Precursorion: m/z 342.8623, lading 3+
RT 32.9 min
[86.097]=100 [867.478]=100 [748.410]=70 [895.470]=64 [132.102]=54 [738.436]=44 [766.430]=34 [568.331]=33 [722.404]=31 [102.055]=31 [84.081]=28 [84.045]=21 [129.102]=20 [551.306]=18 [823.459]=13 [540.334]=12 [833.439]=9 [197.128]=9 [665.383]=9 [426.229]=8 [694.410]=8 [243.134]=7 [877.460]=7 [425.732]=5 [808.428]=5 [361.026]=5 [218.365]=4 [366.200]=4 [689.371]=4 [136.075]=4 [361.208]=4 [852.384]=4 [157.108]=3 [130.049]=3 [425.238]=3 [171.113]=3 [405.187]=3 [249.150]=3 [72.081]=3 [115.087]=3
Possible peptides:
* RPRSAPTEL: 0.99
Formula: C43H75N15O14
Theoretical neutral mass: 1025.5618 Da
Matched intensity: 68%
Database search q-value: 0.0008
Source protein: ATP-binding cassette sub-family A member 2 (ABCA2, Q9BZC7)
Protein positions: 2391-2399
Order not fixed by the main ion series: R1-S4
Assigned peaks: 84.045: imm E-H2O, 86.097: imm L/I, 102.055: imm E, 132.102: y1, 243.134: y2-H2O, 249.150: b4^2, 540.334: a5, 551.306: b5-NH3, 568.331: b5, 665.383: b6, 738.436: a7, 766.430: b7, 867.478: a8, 877.460: b8-H2O, 895.470: b8

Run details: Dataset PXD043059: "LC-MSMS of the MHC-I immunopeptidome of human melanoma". The sample was taken from Homo sapiens. The peptides under study were measured in the absence of a protease digestion step. The spectra were recorded on orbitrap.